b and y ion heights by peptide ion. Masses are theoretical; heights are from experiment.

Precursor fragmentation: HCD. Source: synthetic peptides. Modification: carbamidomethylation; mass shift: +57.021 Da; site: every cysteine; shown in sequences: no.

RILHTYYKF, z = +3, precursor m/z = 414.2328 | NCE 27
- 166.086[93] "y1"
- 260.671[62] "b4(2+)"
- 270.192[8] "b2"
- 294.181[28] "y2"
- 310.658[1] "y4(2+)"
- 311.195[53] "b5(2+)"
- 361.181[6] "y5(2+)"
- 383.277[100] "b3"
- 392.727[45] "b6(2+)"
- 429.711[4] "y6(2+)"
- 457.245[28] "y3"
- 474.259[25] "b7(2+)"
- 520.335[45] "b4"
- 538.306[56] "b8(2+)"
- 620.308[19] "y4"
- 721.356[22] "y5"
- 784.446[22] "b6"
- 858.414[1] "y6"
- 947.510[19] "b7"

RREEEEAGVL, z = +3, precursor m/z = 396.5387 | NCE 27
- 132.102[22] "y1"
- 221.630[1] "b3(2+)"
- 231.170[1] "y2"
- 286.151[1] "b4(2+)"
- 313.210[1] "b2"
- 350.672[2] "b5(2+)"
- 415.194[8] "b6(2+)"
- 450.712[9] "b7(2+)"
- 479.223[100] "b8(2+)"
- 528.757[21] "b9(2+)"
- 957.438[10] "b8"

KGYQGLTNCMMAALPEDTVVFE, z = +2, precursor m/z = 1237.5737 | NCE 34
- 148.060[18] "y1"
- 186.124[3] "b2"
- 295.129[100] "y2"
- 349.187[9] "b3"
- 394.197[17] "y3"
- 477.246[13] "b4"
- 493.266[7] "y4"
- 534.267[8] "b5"
- 642.780[35] "b11(2+)"
- 647.351[42] "b6"
- 678.299[69] "b12(2+)"
- 713.817[53] "b13(2+)"
- 748.399[22] "b7"
- 770.359[20] "b14(2+)"
- 818.886[5] "b15(2+)"
- 862.442[16] "b8"
- 935.436[49] "y8"
- 1022.472[13] "b9"
- 1048.520[8] "y9"
- 1153.513[22] "b10"
- 1284.553[19] "b11"
- 1355.590[16] "b12"
- 1426.628[30] "b13"
- 1539.712[18] "b14"

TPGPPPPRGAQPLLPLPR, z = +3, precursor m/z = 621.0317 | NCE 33
- 175.119[2] "y1"
- 199.108[8] "b2"
- 241.658[1] "y4(2+)"
- 256.129[4] "b3"
- 272.172[2] "y2"
- 353.182[2] "b4"
- 403.268[2] "y7(2+)"
- 482.309[15] "y4"
- 528.783[1] "b11(2+)"
- 595.393[5] "y5"
- 633.851[1] "b13(2+)"
- 657.904[4] "y12(2+)"
- 706.430[39] "y13(2+)"
- 708.477[1] "y6"
- 754.957[100] "y14(2+)"
- 795.462[1] "b16(2+)"
- 803.483[26] "y15(2+)"
- 805.529[7] "y7"
- 831.994[72] "y16(2+)"
- 880.520[4] "y17(2+)"
- 1056.558[1] "b11"
- 1061.647[2] "y10"

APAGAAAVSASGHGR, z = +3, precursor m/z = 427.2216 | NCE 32
- 169.097[29] "b2"
- 175.119[4] "y1"
- 185.103[5] "y3(2+)"
- 213.614[5] "y4(2+)"
- 232.140[8] "y2"
- 240.134[6] "b3"
- 257.130[13] "y5(2+)"
- 292.649[8] "y6(2+)"
- 297.156[18] "b4"
- 336.165[14] "y7(2+)"
- 368.193[17] "b5"
- 369.199[9] "y3"
- 385.699[8] "y8(2+)"
- 421.217[4] "y9(2+)"
- 426.221[26] "y4"
- 439.230[37] "b6"
- 456.736[5] "y10(2+)"
- 492.254[3] "y11(2+)"
- 510.267[14] "b7"
- 513.253[53] "y5"
- 520.765[5] "y12(2+)"
- 556.284[4] "y13(2+)"
- 584.290[36] "y6"
- 604.810[1] "y14(2+)"
- 609.336[3] "b8"
- 671.322[100] "y7"
- 696.367[2] "b9"
- 770.390[31] "y8"
- 841.427[19] "y9"
- 912.465[6] "y10"
- 1040.523[2] "y12"
- 1111.560[1] "y13"

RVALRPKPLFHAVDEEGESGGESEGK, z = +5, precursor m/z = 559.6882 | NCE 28
- 147.113[1] "y1"
- 204.134[11] "y2"
- 275.129[1] "y5(2+)"
- 298.703[1] "b5(2+)"
- 303.640[4] "y6(2+)"
- 332.151[5] "y7(2+)"
- 333.177[3] "y3"
- 375.667[25] "y8(2+)"
- 411.277[1] "b7(2+)"
- 420.209[20] "y4"
- 439.275[6] "b11(3+)"
- 462.954[12] "b12(3+)"
- 468.699[1] "y10(2+)"
- 495.977[11] "b13(3+)"
- 534.319[27] "b14(3+)"
- 549.251[11] "y5"
- 577.334[56] "b15(3+)"
- 589.880[3] "b10(2+)"
- 606.273[33] "y6"
- 620.348[68] "b16(3+)"
- 639.355[100] "b17(3+)"
- 658.409[6] "b11(2+)"
- 663.294[51] "y7"
- 682.369[73] "b18(3+)"
- 693.928[5] "b12(2+)"
- 711.380[7] "b19(3+)"
- 730.387[2] "b20(3+)"
- 749.394[2] "b21(3+)"
- 750.326[44] "y8"
- 800.975[4] "b14(2+)"
- 865.497[2] "b15(2+)"
- 879.369[1] "y9"
- 936.391[2] "y10"
- 958.529[1] "b17(2+)"

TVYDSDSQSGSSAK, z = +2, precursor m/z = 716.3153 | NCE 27
- 201.123[83] "b2"
- 364.187[8] "b3"
- 449.235[9] "y5"
- 536.267[11] "y6"
- 616.257[49] "y12(2+)"
- 751.358[17] "y8"
- 953.417[37] "y10"
- 1068.444[45] "y11"
- 1231.507[100] "y12"

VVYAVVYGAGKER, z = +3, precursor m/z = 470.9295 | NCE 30
- 175.119[17] "y1"
- 199.144[44] "b2"
- 280.661[1] "y5(2+)"
- 304.162[2] "y2"
- 309.172[5] "y6(2+)"
- 362.207[6] "b3"
- 390.704[26] "y7(2+)"
- 432.257[2] "y3"
- 433.245[16] "b4"
- 440.238[29] "y8(2+)"
- 489.278[14] "y4"
- 489.772[32] "y9(2+)"
- 525.291[28] "y10(2+)"
- 532.313[2] "b5"
- 560.315[12] "y5"
- 606.822[47] "y11(2+)"
- 617.337[68] "y6"
- 656.356[8] "y12(2+)"
- 780.400[100] "y7"
- 879.468[55] "y8"
- 978.537[17] "y9"
- 979.525[7] "b10"
- 1049.574[6] "y10"

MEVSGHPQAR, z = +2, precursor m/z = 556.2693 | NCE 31
- 175.119[15] "y1"
- 246.156[3] "y2"
- 261.090[81] "b2"
- 304.667[9] "y5(2+)"
- 333.178[5] "y6(2+)"
- 360.159[13] "b3"
- 376.694[25] "y7(2+)"
- 426.228[66] "y8(2+)"
- 471.267[100] "y4"
- 490.749[23] "y9(2+)"
- 608.326[19] "y5"
- 641.271[26] "b6"
- 665.348[35] "y6"
- 752.380[82] "y7"
- 851.448[62] "y8"
- 980.491[11] "y9"

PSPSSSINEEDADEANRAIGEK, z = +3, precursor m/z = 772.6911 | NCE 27
- 147.113[6] "y1"
- 185.092[43] "b2"
- 333.177[9] "y3"
- 494.265[7] "y9(2+)"
- 587.297[6] "y11(2+)"
- 709.331[10] "y13(2+)"
- 773.853[36] "y14(2+)"
- 830.874[22] "y15(2+)"
- 887.416[15] "y16(2+)"
- 930.932[11] "y17(2+)"
- 974.448[28] "y18(2+)"
- 1017.964[36] "y19(2+)"
- 1066.491[100] "y20(2+)"
- 1110.007[15] "y21(2+)"

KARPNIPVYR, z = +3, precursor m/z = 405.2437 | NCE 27
- 175.119[10] "y1"
- 267.655[34] "y4(2+)"
- 284.172[4] "b5(2+)"
- 324.197[1] "y5(2+)"
- 338.182[10] "y2"
- 340.714[6] "b6(2+)"
- 381.219[1] "y6(2+)"
- 389.240[1] "b7(2+)"
- 429.745[1] "y7(2+)"
- 437.251[16] "y3"
- 507.796[6] "y8(2+)"
- 534.303[100] "y4"
- 543.314[70] "y9(2+)"
- 567.336[16] "b5"
- 647.388[2] "y5"
- 680.420[5] "b6"
- 858.483[3] "y7"

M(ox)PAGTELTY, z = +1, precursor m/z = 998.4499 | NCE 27
- 182.081[1] "y1"
- 245.095[58] "b2"
- 283.129[15] "y2"
- 316.133[59] "b3"
- 373.154[28] "b4"
- 396.213[9] "y3"
- 474.202[50] "b5"
- 525.255[5] "y4"
- 603.244[100] "b6"
- 626.303[5] "y5"
- 683.325[14] "y6"
- 716.328[98] "b7"
- 754.362[11] "y7"
- 817.376[51] "b8"
- 851.415[32] "y8"